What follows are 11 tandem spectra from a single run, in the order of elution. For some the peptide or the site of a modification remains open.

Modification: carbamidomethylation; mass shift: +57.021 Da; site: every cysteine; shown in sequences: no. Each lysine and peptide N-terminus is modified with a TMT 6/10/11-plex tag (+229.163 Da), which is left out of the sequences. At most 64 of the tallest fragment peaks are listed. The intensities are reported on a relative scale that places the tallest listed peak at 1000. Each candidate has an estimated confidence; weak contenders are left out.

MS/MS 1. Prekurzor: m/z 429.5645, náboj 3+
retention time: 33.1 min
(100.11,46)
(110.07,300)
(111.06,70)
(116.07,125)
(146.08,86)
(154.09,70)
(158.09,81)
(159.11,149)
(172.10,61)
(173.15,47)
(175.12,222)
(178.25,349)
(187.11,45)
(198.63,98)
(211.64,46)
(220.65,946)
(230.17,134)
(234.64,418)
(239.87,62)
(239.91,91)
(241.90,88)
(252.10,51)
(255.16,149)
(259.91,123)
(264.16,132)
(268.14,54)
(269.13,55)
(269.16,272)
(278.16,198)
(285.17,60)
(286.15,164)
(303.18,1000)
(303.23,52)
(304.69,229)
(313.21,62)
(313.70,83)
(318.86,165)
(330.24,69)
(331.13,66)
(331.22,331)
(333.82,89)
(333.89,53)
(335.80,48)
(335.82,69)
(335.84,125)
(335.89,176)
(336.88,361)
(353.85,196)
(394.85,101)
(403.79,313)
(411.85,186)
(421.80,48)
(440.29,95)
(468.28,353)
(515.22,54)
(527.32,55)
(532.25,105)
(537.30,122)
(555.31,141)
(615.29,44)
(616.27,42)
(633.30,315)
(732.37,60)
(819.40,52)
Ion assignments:
- y2, 303.18
- b2^2+, 234.64
- b2, 468.28
- b1, 331.22
- y5, 633.30
- immonium H, 110.07
- b3-18^2+, 269.16
- y1, 175.12
- b3^2+, 278.16
- y2-17, 286.15
- SV-28 internal, 159.11
- b3, 555.31
- intact tag, 230.17
- b3-18, 537.30
- y4, 532.25
- a2, 440.29
- y1-17, 158.09
- TND internal, 331.13
- y2-18, 285.17
- y6, 732.37
- a3, 527.32
- y4-17, 515.22
- y7, 819.40
- a1, 303.23
- SV internal, 187.11
- y5-18, 615.29
- y5-17, 616.27
Proposed peptide: THSVTNDQR
ID confidence: 99%

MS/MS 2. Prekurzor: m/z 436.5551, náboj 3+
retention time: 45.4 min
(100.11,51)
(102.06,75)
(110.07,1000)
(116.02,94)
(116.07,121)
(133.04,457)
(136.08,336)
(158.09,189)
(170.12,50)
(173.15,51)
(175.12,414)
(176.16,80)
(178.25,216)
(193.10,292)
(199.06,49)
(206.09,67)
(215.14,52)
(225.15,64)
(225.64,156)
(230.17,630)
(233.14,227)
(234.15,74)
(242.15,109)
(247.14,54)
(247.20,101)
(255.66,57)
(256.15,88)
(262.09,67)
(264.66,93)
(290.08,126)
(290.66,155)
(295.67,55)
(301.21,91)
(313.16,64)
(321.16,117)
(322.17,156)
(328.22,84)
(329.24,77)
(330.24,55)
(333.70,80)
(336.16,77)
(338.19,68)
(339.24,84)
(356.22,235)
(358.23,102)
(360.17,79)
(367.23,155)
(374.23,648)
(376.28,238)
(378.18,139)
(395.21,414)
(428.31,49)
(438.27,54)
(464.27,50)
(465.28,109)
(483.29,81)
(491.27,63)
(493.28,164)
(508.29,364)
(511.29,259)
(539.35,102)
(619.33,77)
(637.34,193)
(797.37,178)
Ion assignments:
- immonium H, 110.07
- intact tag, 230.17
- immonium C(cam), 133.04
- y1, 175.12
- y3, 395.21
- y4, 508.29
- immonium Y, 136.08
- b2, 511.29
- y5, 637.34
- y1-17, 158.09
- y6, 797.37
- b2-18, 493.28
- y3-17, 378.18
- CE internal, 290.08
- y2-17, 321.16
- b1, 358.23
- b2^2+, 256.15
- a2, 483.29
- y5-18, 619.33
- b3^2+, 336.16
- immonium E, 102.06
- y2, 338.19
- CE-28 internal, 262.09
- y4-17, 491.27
- a1, 330.24
- b2-18^2+, 247.14
Proposed peptide: QH(+15.99)CEIGYR
ID confidence: 65%
Next best: another sequence or form [35%]

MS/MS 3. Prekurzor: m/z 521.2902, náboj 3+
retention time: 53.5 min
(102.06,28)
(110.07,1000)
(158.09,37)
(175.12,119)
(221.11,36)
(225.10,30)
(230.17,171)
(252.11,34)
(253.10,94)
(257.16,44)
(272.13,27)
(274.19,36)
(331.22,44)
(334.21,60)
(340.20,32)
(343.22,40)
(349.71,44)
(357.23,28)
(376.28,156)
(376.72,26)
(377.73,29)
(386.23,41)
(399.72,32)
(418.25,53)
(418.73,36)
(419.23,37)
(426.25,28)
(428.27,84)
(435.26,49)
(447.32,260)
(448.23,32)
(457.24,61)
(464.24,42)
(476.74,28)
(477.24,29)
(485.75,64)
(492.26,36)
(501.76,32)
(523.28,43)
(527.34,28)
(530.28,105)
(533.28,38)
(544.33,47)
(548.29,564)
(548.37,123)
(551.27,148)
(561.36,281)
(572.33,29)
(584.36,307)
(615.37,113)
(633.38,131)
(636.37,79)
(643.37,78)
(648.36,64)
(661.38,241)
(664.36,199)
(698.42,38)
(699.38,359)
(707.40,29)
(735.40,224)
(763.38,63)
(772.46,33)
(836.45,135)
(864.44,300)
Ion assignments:
- immonium H, 110.07
- b6, 864.44
- y3, 561.36
- y2, 447.32
- b5, 735.40
- b4, 664.36
- intact tag, 230.17
- y1, 376.28
- b3, 551.27
- a6, 836.45
- a4, 636.37
- y3-17, 544.33
- y4^2+, 349.71
- a3, 523.28
- b2, 464.24
- y4, 698.42
- HN internal, 252.11
- a5, 707.40
- immonium E, 102.06
Proposed peptide: AM(+31.99)SLAEHNAK
ID confidence: 90%

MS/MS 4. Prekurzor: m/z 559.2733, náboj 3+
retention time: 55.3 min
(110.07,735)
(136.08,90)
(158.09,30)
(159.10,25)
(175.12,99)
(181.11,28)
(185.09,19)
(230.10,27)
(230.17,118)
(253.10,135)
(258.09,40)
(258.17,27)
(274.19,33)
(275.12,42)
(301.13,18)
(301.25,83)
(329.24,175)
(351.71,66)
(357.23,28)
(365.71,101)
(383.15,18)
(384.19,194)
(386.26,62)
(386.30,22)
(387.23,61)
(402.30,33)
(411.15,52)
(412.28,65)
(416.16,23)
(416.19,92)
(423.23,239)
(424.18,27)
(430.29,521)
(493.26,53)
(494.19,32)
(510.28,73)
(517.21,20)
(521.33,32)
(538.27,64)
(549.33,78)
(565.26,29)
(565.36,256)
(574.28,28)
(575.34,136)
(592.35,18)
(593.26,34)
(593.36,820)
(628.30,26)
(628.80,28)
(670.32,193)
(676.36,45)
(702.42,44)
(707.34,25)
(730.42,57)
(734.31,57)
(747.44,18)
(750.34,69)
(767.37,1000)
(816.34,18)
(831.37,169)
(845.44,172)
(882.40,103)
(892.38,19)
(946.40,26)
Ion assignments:
- y6-64, 767.37
- b3, 593.36
- immonium H, 110.07
- b2, 430.29
- a3, 565.36
- b5^2+, 423.23
- y6-64^2+, 384.19
- y5-64, 670.32
- b1, 329.24
- b5, 845.44
- y6, 831.37
- b3-18, 575.34
- HD internal, 253.10
- intact tag, 230.17
- y7-64, 882.40
- b4^2+, 365.71
- y1, 175.12
- y6^2+, 416.19
- immonium Y, 136.08
- a1, 301.25
- y4-64, 510.28
- b2-18, 412.28
- y5, 734.31
- b4, 730.42
- PCH(+15.99) internal, 411.15
- a4, 702.42
- PC internal, 258.09
- a2, 402.30
- y2, 274.19
- y1-17, 158.09
- b8^2+ M+1, 628.80
- y4, 574.28
- y3-64, 357.23
- PC-28 internal, 230.10
- b8^2+, 628.30
- y7, 946.40
- YHD internal, 416.16
- TYHD internal, 517.21
- YH internal, 301.13
Proposed peptide: VTYHDPCH(+15.99)M(+15.99)VR
ID confidence: 90%

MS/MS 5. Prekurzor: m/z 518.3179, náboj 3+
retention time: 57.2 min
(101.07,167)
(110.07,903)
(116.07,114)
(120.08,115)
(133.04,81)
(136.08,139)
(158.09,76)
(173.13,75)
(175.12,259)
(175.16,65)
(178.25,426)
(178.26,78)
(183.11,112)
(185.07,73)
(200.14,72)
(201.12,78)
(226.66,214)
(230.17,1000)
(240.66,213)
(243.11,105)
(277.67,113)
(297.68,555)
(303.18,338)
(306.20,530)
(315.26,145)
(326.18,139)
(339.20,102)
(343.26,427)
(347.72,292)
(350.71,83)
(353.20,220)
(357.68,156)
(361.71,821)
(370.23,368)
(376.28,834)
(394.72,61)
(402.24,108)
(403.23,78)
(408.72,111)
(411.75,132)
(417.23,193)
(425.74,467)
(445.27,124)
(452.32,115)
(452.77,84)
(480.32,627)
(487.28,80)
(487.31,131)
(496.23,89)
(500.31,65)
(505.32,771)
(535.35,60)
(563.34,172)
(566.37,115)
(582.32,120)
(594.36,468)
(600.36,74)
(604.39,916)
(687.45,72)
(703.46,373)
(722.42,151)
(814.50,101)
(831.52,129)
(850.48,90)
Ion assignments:
- intact tag, 230.17
- y3, 604.39
- immonium H, 110.07
- y1, 376.28
- b4^2+, 361.71
- y2, 505.32
- b2, 480.32
- b3^2+, 297.68
- b3, 594.36
- b5^2+, 425.74
- b1, 343.26
- y4, 703.46
- b4-17^2+, 353.20
- b2^2+, 240.66
- b5-17^2+, 417.23
- immonium Q, 101.07
- b4, 722.42
- a1, 315.26
- y2-18, 487.31
- y5, 831.52
- a3, 566.37
- a2, 452.32
- NQ internal, 243.11
- y5-17, 814.50
- b5, 850.48
Proposed peptide: IHNQQVVEK
ID confidence: 99%

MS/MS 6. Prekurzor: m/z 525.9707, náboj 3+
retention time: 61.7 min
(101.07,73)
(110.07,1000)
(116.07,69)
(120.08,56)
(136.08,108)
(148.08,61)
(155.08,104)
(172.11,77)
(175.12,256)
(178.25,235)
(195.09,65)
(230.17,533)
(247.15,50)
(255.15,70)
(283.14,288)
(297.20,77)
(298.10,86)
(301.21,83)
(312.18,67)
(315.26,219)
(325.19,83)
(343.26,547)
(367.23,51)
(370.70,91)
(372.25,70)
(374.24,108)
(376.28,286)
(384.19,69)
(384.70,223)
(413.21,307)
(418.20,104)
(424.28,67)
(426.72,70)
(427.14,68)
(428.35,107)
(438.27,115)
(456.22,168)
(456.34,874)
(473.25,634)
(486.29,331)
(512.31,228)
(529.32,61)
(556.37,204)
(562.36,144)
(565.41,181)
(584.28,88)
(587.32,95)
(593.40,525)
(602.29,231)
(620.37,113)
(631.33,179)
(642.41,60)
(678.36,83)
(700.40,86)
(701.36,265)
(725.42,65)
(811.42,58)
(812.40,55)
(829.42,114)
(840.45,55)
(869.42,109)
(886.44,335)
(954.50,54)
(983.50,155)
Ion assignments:
- immonium H, 110.07
- b2, 456.34
- y4, 473.25
- b1, 343.26
- intact tag, 230.17
- b3, 593.40
- y8, 886.44
- PGQ internal, 283.14
- y6, 701.36
- y1, 175.12
- y5, 602.29
- a1, 315.26
- a3, 565.41
- y4-17, 456.22
- y9, 983.50
- b6^2+, 438.27
- y7, 829.42
- y8-17, 869.42
- b5^2+, 374.24
- a2, 428.35
- PG internal, 155.08
- y5-18, 584.28
- b3^2+, 297.20
- immonium Q, 101.07
- y7-18, 811.42
- y7-17, 812.40
Proposed peptide: IIHPGQVEPSNR
ID confidence: 99%

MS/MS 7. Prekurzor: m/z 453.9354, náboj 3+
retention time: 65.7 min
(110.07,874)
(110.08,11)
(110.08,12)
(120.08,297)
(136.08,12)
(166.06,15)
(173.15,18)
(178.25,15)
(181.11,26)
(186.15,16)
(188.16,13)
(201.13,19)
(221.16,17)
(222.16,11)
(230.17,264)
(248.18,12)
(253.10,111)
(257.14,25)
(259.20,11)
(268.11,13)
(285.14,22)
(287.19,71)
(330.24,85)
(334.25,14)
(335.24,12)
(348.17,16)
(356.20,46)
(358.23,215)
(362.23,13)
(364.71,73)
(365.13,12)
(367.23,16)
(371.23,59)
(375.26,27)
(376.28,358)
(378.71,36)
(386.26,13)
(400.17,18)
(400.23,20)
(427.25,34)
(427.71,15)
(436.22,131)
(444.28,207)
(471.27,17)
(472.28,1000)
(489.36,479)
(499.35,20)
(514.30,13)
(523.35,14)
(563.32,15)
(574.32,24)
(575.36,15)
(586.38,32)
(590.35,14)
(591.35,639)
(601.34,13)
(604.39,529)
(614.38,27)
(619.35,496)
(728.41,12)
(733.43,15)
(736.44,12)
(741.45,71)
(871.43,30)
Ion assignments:
- b3, 472.28
- immonium H, 110.07
- a4, 591.35
- y3, 604.39
- b4, 619.35
- y2, 489.36
- y1, 376.28
- immonium F, 120.08
- intact tag, 230.17
- b2, 358.23
- a3, 444.28
- b6^2+, 436.22
- HD internal, 253.10
- a2, 330.24
- y4, 741.45
- b1, 287.19
- y4^2+, 371.23
- b5^2+, 378.71
- y3-18, 586.38
- b6, 871.43
- FH-28 internal, 257.14
- FH internal, 285.14
- FHD internal, 400.17
- b6-17^2+, 427.71
- y4-18^2+, 362.23
- b4-18, 601.34
- a1, 259.20
Proposed peptide: GANFHDLK
ID confidence: 99%

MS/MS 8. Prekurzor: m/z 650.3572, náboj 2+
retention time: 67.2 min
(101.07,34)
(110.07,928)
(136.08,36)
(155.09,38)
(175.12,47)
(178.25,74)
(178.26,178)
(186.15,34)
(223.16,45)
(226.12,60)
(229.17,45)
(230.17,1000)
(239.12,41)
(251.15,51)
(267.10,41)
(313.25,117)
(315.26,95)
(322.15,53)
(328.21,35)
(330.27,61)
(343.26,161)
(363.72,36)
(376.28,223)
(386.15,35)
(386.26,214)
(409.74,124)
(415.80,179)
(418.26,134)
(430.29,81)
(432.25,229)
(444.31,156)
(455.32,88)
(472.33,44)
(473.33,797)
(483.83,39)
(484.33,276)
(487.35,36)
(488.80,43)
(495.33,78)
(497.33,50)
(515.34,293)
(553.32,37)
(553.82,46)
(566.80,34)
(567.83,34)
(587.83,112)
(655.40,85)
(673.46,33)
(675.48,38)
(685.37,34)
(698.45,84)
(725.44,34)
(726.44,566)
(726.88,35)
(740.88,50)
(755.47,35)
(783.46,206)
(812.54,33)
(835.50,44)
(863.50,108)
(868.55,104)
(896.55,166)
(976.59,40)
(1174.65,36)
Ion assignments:
- intact tag, 230.17
- immonium H, 110.07
- b5, 726.44
- b6, 783.46
- b7, 896.55
- b1, 343.26
- a7, 868.55
- a1, 315.26
- b4, 655.40
- a5, 698.45
- b2, 430.29
- y2, 267.10
- y3-18, 386.15
- a6, 755.47
- immonium Q, 101.07
- b9^2+, 567.83
Proposed peptide: ISPQAGLHTM(+15.99)
ID confidence: 90%
Next best: ISPQAGLH(+15.99)TM [10%]
The fragments leave the site open.

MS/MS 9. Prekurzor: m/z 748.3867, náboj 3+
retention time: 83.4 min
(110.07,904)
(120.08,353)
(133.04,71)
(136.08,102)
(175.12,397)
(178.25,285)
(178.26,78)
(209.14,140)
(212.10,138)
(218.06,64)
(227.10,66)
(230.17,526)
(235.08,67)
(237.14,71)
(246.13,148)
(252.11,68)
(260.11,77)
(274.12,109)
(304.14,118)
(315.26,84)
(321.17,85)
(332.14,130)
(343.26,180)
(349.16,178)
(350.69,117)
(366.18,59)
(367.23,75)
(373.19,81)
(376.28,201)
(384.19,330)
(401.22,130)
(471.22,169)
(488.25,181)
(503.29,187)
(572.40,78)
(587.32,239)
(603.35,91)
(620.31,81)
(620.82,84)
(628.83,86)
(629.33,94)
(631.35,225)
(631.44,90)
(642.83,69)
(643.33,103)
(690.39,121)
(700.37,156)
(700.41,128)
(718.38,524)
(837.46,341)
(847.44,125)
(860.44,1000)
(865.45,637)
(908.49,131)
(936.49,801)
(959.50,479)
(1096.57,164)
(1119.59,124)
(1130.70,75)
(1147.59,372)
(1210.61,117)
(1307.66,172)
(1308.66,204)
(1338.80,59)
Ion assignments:
- y7, 860.44
- immonium H, 110.07
- b6, 936.49
- b5, 865.45
- intact tag, 230.17
- b4, 718.38
- y8, 959.50
- y1, 175.12
- b8, 1147.59
- immonium F, 120.08
- a5, 837.46
- y3-17, 384.19
- y5, 587.32
- b3, 631.35
- y11 M+1, 1308.66
- b2, 503.29
- y4, 488.25
- b1, 343.26
- PNH internal, 349.16
- y11, 1307.66
- y4-17, 471.22
- y9, 1096.57
- b4-18, 700.37
- CI-28 internal, 246.13
- HV-28 internal, 209.14
- PN internal, 212.10
- a6, 908.49
- y3, 401.22
- y6, 700.41
- b5-18, 847.44
- a8, 1119.59
- a4, 690.39
- y10, 1210.61
- CI internal, 274.12
- b9^2+ M+1, 643.33
- a3, 603.35
- a1, 315.26
- VCI internal, 373.19
- VC internal, 260.11
- immonium C(cam), 133.04
- HV internal, 237.14
- b9^2+, 642.83
- NH internal, 252.11
- PE internal, 227.10
Proposed peptide: LCQSFAPNHVCIVSPER
ID confidence: 99%

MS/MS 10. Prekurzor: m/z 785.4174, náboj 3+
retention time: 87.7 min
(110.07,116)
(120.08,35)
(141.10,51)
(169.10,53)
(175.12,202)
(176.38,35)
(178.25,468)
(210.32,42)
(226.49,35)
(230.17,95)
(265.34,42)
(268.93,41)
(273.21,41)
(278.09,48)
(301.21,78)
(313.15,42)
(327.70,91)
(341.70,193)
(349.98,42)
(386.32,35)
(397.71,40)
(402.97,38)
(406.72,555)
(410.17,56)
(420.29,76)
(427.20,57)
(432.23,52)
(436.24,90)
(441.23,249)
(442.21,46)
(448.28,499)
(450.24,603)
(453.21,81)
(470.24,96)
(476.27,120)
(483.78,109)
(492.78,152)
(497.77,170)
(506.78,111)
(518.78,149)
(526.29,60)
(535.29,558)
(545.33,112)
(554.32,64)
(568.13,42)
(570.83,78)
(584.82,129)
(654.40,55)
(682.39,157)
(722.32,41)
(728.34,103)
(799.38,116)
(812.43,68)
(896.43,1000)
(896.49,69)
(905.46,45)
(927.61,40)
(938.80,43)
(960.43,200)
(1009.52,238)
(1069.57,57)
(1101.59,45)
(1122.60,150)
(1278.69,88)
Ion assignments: -
Proposed peptide: unknown

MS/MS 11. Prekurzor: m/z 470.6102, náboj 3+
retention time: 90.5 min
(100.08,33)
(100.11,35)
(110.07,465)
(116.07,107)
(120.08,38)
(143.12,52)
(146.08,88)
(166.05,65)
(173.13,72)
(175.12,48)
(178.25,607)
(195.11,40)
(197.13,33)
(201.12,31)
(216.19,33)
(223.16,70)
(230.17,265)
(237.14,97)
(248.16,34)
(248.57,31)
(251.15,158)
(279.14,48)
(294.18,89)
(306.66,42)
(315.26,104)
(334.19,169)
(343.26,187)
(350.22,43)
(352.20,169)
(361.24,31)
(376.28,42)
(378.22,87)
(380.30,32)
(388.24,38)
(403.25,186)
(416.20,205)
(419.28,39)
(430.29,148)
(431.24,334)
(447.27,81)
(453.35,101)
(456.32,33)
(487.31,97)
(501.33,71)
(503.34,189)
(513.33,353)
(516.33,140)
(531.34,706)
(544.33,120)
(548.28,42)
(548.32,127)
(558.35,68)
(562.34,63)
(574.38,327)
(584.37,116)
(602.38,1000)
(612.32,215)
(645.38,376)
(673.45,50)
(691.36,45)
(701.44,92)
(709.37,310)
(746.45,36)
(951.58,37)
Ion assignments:
- b4, 602.38
- b3, 531.34
- immonium H, 110.07
- y6-64, 645.38
- b3-18, 513.33
- PPVH internal, 431.24
- a4, 574.38
- y6, 709.37
- intact tag, 230.17
- y5, 612.32
- y3, 416.20
- a3, 503.34
- b1, 343.26
- PVH internal, 334.19
- y3-64, 352.20
- HL internal, 251.15
- b2, 430.29
- y5-64, 548.32
- PPVHL internal, 544.33
- b4-18, 584.37
- a1, 315.26
- VH internal, 237.14
- b5, 701.44
- VPP internal, 294.18
- PVHL internal, 447.27
- HL-28 internal, 223.16
- y1, 166.05
- a5, 673.45
- y2, 279.14
- VHL internal, 350.22
- y5^2+, 306.66
- PP internal, 195.11
- VP internal, 197.13
Proposed peptide: LSTAVPPVHLM(+15.99)
ID confidence: 99%

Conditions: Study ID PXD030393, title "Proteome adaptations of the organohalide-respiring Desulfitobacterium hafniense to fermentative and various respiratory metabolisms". Species of origin: Desulfitobacterium hafniense DCB-2. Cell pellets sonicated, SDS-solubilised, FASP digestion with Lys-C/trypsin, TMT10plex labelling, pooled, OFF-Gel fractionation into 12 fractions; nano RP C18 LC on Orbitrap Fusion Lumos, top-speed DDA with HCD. Cleaved with trypsin. The instrument in this experiment was Orbitrap Fusion Lumos; ions were fragmented by HCD.